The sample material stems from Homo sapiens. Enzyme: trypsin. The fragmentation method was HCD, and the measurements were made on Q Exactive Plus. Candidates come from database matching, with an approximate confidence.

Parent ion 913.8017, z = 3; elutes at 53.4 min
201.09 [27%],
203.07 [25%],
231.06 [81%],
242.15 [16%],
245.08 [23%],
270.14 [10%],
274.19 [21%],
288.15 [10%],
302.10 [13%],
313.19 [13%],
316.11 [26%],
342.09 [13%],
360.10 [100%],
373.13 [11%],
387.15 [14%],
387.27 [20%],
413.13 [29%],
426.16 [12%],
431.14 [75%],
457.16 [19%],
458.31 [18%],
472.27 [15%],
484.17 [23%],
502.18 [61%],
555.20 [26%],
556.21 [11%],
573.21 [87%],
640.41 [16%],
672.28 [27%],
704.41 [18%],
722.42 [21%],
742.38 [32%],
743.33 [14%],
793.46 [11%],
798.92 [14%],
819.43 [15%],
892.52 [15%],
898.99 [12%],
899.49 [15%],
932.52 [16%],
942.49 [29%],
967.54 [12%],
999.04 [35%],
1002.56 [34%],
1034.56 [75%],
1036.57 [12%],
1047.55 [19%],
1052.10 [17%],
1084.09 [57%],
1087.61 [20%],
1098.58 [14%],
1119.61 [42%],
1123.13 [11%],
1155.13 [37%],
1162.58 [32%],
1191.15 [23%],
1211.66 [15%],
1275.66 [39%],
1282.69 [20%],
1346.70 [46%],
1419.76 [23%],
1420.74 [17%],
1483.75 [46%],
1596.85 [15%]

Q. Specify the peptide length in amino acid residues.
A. 26 amino acid residues.

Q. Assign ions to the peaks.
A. [(274.19, "y2 +VR"), (387.27, "y3 +I"), (458.31, "y4 +A"), (704.41, "y6 +M(ox)V"), (819.43, "y7 +D"), (932.52, "y8 +L"), (1047.55, "y9 +D"), (1162.58, "y10 +D"), (1275.66, "y11 +L"), (1346.70, "y12 +A"), (1483.75, "y13 +H"), (742.38, "y13(2+)"), (1596.85, "y14 +I"), (798.92, "y14(2+)"), (898.99, "y16(2+) +SL"), (942.49, "y17(2+) +S"), (999.04, "y18(2+) +L"), (1034.56, "y19(2+) +A"), (1084.09, "y20(2+) +V"), (1119.61, "y21(2+) +A"), (1155.13, "y22(2+) +A"), (231.06, "b2 +DD"), (360.10, "b3 +E"), (431.14, "b4 +A"), (502.18, "b5 +A"), (573.21, "b6 +A"), (672.28, "b7 +V"), (640.41, "y6-CH4SO"), (1098.58, "y10-CH4SO"), (1211.66, "y11-CH4SO"), (1282.69, "y12-CH4SO"), (1419.76, "y13-CH4SO"), (1002.56, "y19-CH4SO(2+)"), (1052.10, "y20-CH4SO(2+)"), (1087.61, "y21-CH4SO(2+)"), (1123.13, "y22-CH4SO(2+)"), (342.09, "b3-H2O"), (413.13, "b4-H2O"), (484.17, "b5-H2O"), (555.20, "b6-H2O"), (203.07, "a2"), (201.09, "int. EA"), (242.15, "int. AAV"), (245.08, "int. DE"), (270.14, "int. LSS-H2O"), (288.15, "int. LSS"), (313.19, "int. AAAV"), (316.11, "int. DEA"), (387.15, "int. DEAA"), (899.49, "y16(2+) iso1")]

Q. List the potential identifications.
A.
  DDEAAAVALSSLIHALDDLDM(ox)VAIVR - 99%

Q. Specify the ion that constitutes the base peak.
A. m/z 360.10 represents b3, namely the first 3 residues (DDE), charge 1+.

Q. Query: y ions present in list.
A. y2, y3, y4, y6, y7, y8, y9, y10, y11, y12, y13, y14, y16, y17, y18, y19, y20, y21 and y22.

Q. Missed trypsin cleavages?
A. There are none.

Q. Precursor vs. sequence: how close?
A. The computed m/z is 913.8005; the error is therefore +1.3 ppm.